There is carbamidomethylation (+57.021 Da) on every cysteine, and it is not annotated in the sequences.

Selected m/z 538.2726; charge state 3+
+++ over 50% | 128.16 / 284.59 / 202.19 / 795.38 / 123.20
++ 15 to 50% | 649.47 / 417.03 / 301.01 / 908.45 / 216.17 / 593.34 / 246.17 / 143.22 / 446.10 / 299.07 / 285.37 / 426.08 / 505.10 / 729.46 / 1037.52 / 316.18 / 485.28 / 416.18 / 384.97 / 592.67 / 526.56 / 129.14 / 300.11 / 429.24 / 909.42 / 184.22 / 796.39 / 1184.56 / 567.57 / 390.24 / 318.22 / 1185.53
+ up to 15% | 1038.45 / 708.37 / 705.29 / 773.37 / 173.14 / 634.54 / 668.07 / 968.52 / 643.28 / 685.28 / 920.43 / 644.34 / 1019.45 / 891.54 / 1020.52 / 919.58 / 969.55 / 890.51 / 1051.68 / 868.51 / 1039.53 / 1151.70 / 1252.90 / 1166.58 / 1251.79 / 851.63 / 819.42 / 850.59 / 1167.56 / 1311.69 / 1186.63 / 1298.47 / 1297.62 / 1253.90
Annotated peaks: y3 +GNK = 318.22, y5 +FK = 593.34, y6 +D = 708.37, y7 +S = 795.38, y8 +L = 908.45, y9 +E = 1037.52, y10 +F = 1184.56, y10++ = 592.67, y11 +L = 1297.62, y11++ = 649.47, y12++ +C = 729.46, b2 +[+42.0106]-IC = 316.18, b3 +L = 429.24, b5 +FE = 705.29, b9 = 1167.56, y8-H2O = 890.51, y8-NH3 = 891.54, y9-H2O = 1019.45, y10-H2O = 1166.58, b11-H2O++ = 668.07, a1 = 128.16, y7 M+1 = 796.39, y8 M+1 = 909.42, y9 M+1 = 1038.45, y10 M+1 = 1185.53
Candidate: [+42.0106]-ICLFELSDFKGNK
Reliability: 80%

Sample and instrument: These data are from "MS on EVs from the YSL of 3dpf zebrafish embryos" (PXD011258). Biological source: Danio rerio. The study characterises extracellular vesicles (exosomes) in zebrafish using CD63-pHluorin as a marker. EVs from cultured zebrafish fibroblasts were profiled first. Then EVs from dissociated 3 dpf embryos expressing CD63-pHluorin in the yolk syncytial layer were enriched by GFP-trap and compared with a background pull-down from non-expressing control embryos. Recorded for this sample: material: extracellular vesicles. Peptides were generated by digestion with trypsin. Measured on LTQ Orbitrap (HCD). MS2 resolution: low (0.5 m/z tolerance).